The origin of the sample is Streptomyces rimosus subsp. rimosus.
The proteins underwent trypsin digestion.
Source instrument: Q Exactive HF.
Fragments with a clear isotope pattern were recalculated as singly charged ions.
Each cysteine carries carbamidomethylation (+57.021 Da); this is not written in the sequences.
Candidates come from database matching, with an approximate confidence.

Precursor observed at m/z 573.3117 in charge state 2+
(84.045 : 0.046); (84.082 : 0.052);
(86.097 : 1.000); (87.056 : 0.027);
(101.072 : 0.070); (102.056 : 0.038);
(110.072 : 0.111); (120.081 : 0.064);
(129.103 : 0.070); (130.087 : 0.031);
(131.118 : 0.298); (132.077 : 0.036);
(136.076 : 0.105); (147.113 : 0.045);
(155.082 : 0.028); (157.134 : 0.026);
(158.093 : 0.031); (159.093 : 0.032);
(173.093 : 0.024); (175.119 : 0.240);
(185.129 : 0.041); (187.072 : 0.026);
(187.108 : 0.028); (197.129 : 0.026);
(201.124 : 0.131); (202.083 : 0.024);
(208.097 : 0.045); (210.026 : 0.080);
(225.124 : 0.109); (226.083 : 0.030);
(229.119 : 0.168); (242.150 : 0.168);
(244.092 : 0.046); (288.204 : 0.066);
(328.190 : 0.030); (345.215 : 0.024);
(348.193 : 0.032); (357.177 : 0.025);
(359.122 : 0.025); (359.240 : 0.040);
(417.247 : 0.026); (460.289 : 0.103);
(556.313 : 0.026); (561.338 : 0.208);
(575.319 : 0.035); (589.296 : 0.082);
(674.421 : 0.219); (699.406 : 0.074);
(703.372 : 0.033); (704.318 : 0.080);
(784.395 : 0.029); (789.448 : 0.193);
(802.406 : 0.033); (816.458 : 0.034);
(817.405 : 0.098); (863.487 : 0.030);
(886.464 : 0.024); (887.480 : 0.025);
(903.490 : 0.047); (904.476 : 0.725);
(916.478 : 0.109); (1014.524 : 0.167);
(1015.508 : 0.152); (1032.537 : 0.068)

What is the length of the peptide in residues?
The peptide is 10 residues long.

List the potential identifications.
LQDDLTTAIR
How sure: very strong

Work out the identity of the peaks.
ion	m/z
imm(L/I)	86.097
y8	904.476
y1	175.119
y6	674.421
y5	561.338
y7	789.448
b2	242.150
int. DL	229.119
y9-H2O	1014.524
y9-NH3	1015.508
int. DL-CO	201.124
b2-NH3	225.124
y4	460.289
imm(Q)	101.072
y9	1032.537
y2	288.204
imm(Q-NH3)	84.045
int. QD	244.092
int. AI	185.129
y3	359.240
y1-NH3	158.093
int. TA-H2O	155.082
int. AI-CO	157.134
b3	357.177
int. QDD	359.122
y8-H2O	886.464
int. TA	173.093

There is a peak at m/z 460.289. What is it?
What appears at m/z 460.289 is y4, namely the last 4 residues (TAIR), charge 1+.

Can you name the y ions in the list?
y1, y2, y3, y4, y5, y6, y7, y8 and y9.

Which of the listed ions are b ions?
b2 and b3.

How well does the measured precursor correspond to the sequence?
The calculated m/z is 573.3117, so the error is 0.0 ppm.